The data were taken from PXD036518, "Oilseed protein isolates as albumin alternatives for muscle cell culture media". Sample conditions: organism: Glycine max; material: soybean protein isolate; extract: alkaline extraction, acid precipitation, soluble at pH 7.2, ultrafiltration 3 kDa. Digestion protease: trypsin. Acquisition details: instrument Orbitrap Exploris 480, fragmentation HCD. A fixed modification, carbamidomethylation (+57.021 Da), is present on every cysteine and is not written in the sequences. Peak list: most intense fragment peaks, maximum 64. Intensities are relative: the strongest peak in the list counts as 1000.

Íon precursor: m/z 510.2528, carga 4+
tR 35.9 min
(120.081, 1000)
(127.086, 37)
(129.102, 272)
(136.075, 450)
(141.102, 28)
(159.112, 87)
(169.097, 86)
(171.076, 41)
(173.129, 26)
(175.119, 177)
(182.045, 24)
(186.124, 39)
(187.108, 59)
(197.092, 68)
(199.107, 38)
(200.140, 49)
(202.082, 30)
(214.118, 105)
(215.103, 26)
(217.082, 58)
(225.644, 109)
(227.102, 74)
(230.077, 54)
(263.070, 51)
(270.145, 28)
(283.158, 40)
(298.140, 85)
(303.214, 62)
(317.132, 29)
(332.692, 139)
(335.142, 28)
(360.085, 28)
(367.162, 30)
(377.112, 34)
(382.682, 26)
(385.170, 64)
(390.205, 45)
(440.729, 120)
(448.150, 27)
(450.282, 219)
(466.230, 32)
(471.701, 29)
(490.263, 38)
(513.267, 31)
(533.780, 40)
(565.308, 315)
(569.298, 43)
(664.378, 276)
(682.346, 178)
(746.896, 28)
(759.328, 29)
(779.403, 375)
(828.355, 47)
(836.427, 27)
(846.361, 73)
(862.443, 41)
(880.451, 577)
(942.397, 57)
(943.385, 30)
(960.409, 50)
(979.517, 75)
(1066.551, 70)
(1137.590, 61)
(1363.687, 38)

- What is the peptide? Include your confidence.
  VNDM[Oxidation]AKPEASVTDVDFKR, 0.99

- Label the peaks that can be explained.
  120.081 [immonium F], 159.112 [int(SV-CO)], 169.097 [int(SV-H2O)], 175.119 [y1], 186.124 [a2], 187.108 [int(SV)], 197.092 [b2-NH3], 199.107 [int(PE-CO)], 200.140 [int(AK)], 202.082 [int(ND-CO)], 214.118 [b2], 215.103 [int(DV)], 217.082 [int(TD)], 225.644 [y3^2], 227.102 [int(PE)], 230.077 [int(ND)], 263.070 [int(DM[Oxidation])], 283.158 [y4^2], 298.140 [int(PEA)], 303.214 [y2], 332.692 [y5^2], 377.112 [int(NDM[Oxidation])], 385.170 [int(PEAS)], 390.205 [y6^2], 440.729 [y7^2], 448.150 [int(NDM[Oxidation]A)], 450.282 [y3], 490.263 [y8^2], 533.780 [y9^2], 565.308 [y4], 569.298 [y10^2], 664.378 [y5], 682.346 [y12^2], 779.403 [y6], 862.443 [y7-H2O], 880.451 [y7], 979.517 [y8], 1066.551 [y9], 1137.590 [y10], 1363.687 [y12]